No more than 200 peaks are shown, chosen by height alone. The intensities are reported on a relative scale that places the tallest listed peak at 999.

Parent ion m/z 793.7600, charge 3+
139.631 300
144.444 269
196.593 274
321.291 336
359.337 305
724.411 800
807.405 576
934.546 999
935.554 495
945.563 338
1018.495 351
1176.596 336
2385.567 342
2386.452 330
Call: [-17.0265]-QTRPNQVPNWLQPIPVPANAR, probability 0.60
Neutral mass: 2378.258 Da
Ions assigned:
m/z 724.411: y7
m/z 807.405: b7
m/z 934.546: y9
m/z 935.554: y9 13C
m/z 1018.495: b9

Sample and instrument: The sample was sourced from Caenorhabditis elegans. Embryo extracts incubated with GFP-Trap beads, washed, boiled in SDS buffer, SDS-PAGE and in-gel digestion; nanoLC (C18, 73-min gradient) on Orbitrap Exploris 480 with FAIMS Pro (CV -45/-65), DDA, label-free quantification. Recorded for this sample: material: embryos; treatment: heat stress (26 °C); extract: GFP-Trap immunoprecipitation. Peptides were produced with trypsin as the protease. Fragmentation was carried out by HCD, with Orbitrap Exploris 480 as the instrument.